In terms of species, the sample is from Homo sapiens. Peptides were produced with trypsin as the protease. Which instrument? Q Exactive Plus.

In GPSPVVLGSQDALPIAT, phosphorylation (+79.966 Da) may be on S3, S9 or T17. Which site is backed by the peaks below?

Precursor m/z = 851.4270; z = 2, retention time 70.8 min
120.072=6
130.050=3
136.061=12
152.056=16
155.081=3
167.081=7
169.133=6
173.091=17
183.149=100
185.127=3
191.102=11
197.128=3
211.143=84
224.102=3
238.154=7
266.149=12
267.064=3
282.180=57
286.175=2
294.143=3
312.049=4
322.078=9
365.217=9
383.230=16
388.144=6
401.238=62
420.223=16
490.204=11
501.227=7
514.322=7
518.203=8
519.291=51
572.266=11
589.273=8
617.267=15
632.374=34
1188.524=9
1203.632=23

Supporting ion data: b3 at 322.078, b5 at 518.203 and b6 at 617.267. Fit: S3, not S9. y2 at 191.102, y4 at 401.238 and b6 at 617.267: consistent with S3, not with T17. S3 is the modified position, so the peptide reads GPS(ph)PVVLGSQDALPIAT.

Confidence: 99%
Peak assignments:
y2: 191.102
y4: 401.238
y5: 514.322
b2: 155.081
b3: 322.078
b5: 518.203
b6: 617.267
b12: 1188.524
y2-H2O: 173.091
y3-H2O: 286.175
y4-H2O: 383.230
b3-H3PO4: 224.102
b5-H3PO4: 420.223
b6-H3PO4: 519.291
b7-H3PO4: 632.374
b13-H3PO4: 1203.632
a5: 490.204
a6: 589.273
internal PV-CO: 169.133
internal LP-CO: 183.149
internal AL: 185.127
internal PV: 197.128
internal LP: 211.143
internal ALP: 282.180
internal GSQD: 388.144